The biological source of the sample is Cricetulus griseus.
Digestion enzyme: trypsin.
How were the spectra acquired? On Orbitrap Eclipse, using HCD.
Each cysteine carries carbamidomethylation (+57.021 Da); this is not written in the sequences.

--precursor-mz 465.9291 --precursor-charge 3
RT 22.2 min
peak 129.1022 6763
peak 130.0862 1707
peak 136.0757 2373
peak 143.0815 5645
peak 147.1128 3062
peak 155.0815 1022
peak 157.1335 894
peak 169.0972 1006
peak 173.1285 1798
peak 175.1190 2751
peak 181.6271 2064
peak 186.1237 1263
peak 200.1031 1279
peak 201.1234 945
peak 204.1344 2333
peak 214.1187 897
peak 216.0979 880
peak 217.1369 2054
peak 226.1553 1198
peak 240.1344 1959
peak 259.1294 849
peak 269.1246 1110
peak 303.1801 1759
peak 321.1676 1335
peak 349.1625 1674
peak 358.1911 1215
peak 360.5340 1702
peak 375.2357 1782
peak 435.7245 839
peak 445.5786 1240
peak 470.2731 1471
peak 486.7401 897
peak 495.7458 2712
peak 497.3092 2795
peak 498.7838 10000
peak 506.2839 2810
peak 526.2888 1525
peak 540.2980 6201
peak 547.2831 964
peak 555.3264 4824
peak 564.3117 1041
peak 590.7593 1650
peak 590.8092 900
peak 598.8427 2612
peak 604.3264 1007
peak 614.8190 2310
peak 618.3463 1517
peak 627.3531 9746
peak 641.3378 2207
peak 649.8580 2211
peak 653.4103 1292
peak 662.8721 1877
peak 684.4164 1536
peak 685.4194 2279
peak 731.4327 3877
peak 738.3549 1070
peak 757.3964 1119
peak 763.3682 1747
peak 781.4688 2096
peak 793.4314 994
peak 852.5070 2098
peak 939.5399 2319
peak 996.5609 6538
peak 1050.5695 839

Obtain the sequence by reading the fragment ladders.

Precursor m/z 465.9291, charge 3+, neutral mass 1394.765 Da.

y series, read from the C-terminus, beginning at water plus a proton (19.018):
y1 147.1128: +128.0950 = K
y2 204.1344: +57.0216 = G
y ion 497.3092: +293.1748 = a gap (could be H + R, in either order)
y ion 653.4103: +156.1011 = R
y ion 781.4688: +128.0585 = Q
y ion 852.5070: +71.0382 = A
y ion 939.5399: +87.0329 = S
y ion 996.5609: +57.0210 = G
Last y ion to MH+: 399.21 = an unassigned stretch

b ions in order from the N-terminus, measured from a proton (1.007):
b2 143.0815: +142.0742 = maybe A + A
b3 200.1031: +57.0216 = G

Joining the ladders at b 200.1031 and y 996.5609: 200.12 = a gap (could be L/I + S, or T + V, in either order)

So far the sequence reads <142.0742>G<200.12>GSAQR<293.1748>GK, with masses in place of the unread parts.

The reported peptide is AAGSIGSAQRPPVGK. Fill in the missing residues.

AA accounts for the 142.0742 gap (calc. 142.074).
SI accounts for the 200.12 gap (calc. 200.116).
PPV accounts for the 293.1748 gap (calc. 293.174).
Its calculated mass is 1394.763 Da, and the precursor gives 1394.765.

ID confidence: almost certain
Interpreted peaks: y1-18 = 129.10; y1-17 = 130.09; b2 = 143.08; y1 = 147.11; internal-SI-28 = 173.13; y2-18 = 186.12; b3 = 200.10; internal-SI = 201.12; y2 = 204.13; internal-AGS = 216.10; b4-18 = 269.12; y9^2+ = 470.27; y5 = 497.31; y10^2+ = 498.78; y11^2+ = 555.33; y12^2+ = 598.84; y13-18^2+ = 618.35; y13^2+ = 627.35; y6 = 653.41; y14^2+ = 662.87; y7 = 781.47; y8 = 852.51; y9 = 939.54; y10 = 996.56